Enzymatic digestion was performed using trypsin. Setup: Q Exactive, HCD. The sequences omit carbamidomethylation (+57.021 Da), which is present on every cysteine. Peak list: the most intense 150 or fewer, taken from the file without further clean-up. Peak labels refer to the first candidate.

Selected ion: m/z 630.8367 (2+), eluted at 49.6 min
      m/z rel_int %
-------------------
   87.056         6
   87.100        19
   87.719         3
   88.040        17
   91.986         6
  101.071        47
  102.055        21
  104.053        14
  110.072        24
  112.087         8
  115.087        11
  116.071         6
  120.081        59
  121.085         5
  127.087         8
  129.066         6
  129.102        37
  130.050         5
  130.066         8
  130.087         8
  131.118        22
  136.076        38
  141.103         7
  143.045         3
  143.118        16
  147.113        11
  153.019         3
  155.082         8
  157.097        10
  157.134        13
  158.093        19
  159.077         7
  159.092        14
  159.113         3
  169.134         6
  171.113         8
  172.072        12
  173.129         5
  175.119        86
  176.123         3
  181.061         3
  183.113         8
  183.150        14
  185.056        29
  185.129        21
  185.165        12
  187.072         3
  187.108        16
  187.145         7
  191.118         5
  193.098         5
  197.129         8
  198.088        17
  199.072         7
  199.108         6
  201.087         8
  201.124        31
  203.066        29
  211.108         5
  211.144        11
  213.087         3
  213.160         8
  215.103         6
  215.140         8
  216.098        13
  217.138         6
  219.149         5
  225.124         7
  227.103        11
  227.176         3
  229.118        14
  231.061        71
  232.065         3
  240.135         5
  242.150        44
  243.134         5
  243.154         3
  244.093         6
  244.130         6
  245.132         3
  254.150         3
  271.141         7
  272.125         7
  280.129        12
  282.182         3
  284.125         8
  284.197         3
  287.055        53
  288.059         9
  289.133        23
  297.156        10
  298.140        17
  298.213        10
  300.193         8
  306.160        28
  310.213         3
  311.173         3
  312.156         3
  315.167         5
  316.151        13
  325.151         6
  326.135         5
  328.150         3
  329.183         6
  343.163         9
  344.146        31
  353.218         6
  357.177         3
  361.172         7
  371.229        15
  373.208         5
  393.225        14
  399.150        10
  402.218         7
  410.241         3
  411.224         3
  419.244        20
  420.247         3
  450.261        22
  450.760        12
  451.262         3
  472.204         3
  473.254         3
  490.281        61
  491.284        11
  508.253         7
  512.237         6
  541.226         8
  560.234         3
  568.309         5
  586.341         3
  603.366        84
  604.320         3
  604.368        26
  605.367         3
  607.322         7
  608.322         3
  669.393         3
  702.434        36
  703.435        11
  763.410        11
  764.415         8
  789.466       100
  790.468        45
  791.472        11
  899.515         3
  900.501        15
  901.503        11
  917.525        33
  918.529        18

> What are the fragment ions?
y1 = 175.119, y2 = 306.160, y3 = 419.244, y4 = 490.281, y5 = 603.366, y6 = 702.434, y7 = 789.466, y8 = 917.525, b2 = 231.061, b3 = 344.146, b4 = 472.204, y1-NH3 = 158.093, y2-NH3 = 289.133, y3-NH3 = 402.218, y4-NH3 = 473.254, y5-NH3 = 586.341, y8-H2O = 899.515, y8-NH3 = 900.501, y8-H2O^2 = 450.261, b3-H2O = 326.135, b5-H2O = 541.226, a1 = 88.040, a2 = 203.066, a3 = 316.151, int(IA-CO) = 157.134, int(SV-CO) = 159.113, int(IA) = 185.129, int(VI-CO) = 185.165, int(SV) = 187.108, int(QS-H2O) = 198.088, int(DL-CO) = 201.124, int(VI) = 213.160, int(QS) = 216.098, int(LM-CO) = 217.138, int(DL) = 229.118, int(LQ) = 242.150, int(LM) = 245.132, int(SVI-H2O) = 282.182, int(VIA) = 284.197, int(QSV-H2O) = 297.156, int(IAL) = 298.213, int(SVI) = 300.193, int(LQS-H2O) = 311.173, int(QSV) = 315.167, int(LQS) = 329.183, int(DLQ) = 357.177, int(SVIA) = 371.229, immonium Q = 101.071, immonium M = 104.053, immonium R-NH3 = 112.087, y1 M+1 = 176.123, b2 M+1 = 232.065, int(LQ) M+1 = 243.154, y3 M+1 = 420.247, y8-H2O^2 M+1 = 450.760, y8-H2O^2 M+2 = 451.262, y4 M+1 = 491.284, y5 M+1 = 604.368, y5 M+2 = 605.367, y6 M+1 = 703.435, y7 M+1 = 790.468, y7 M+2 = 791.472, y8-NH3 M+1 = 901.503, y8 M+1 = 918.529

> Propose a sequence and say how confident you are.
DDLQSVIALMR [confident]

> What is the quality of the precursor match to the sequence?
The computed m/z is 630.8345; the error is therefore +3.5 ppm.

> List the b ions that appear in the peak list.
b2, b3 and b4.